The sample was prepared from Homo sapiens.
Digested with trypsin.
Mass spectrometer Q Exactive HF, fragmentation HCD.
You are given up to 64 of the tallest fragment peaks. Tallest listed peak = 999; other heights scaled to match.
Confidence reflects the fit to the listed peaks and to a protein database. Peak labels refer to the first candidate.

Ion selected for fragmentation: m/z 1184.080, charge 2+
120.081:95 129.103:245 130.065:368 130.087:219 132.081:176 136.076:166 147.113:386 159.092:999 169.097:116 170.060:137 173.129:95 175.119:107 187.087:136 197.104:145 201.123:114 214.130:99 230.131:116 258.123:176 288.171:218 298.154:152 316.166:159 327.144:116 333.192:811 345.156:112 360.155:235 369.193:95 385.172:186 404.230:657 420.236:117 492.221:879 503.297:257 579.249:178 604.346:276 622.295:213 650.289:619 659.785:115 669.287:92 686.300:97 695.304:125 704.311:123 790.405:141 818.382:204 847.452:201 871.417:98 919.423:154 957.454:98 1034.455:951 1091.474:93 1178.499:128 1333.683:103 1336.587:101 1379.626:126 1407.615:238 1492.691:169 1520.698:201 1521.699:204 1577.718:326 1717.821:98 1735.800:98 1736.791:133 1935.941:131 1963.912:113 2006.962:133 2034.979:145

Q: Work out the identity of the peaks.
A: 129.103 = y1-H2O, 130.087 = y1-NH3, 136.076 = Imm-Y, 147.113 = y1, 159.092 = Imm-W, 169.097 = internal-AP, 173.129 = internal-TV-CO, 197.104 = b2-NH3, 201.123 = internal-TV, 214.130 = b2, 230.131 = internal-AW-CO, 258.123 = internal-AW, 316.166 = y2-NH3, 327.144 = internal-GWT-H2O, 333.192 = y2, 345.156 = internal-GWT, 385.172 = internal-PATD, 404.230 = y3, 492.221 = b4, 503.297 = y4, 579.249 = b5, 604.346 = y5, 622.295 = a6, 650.289 = b6, 659.785 = b14-H2O(2+), 695.304 = b15-H2O(2+), 704.311 = b15(2+), 818.382 = b8, 847.452 = y7, 919.423 = b9, 1034.455 = b10, 1091.474 = b11, 1178.499 = b12, 1333.683 = y13, 1336.587 = b14, 1379.626 = a15, 1407.615 = b15, 1520.698 = b16, 1521.699 = b16+i, 1577.718 = b17, 1963.912 = b20

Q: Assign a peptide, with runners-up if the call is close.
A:
#1 GRYDSAPATDGSGTALGWTVAWK (0.99)

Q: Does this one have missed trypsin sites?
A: 1 missed, following R2.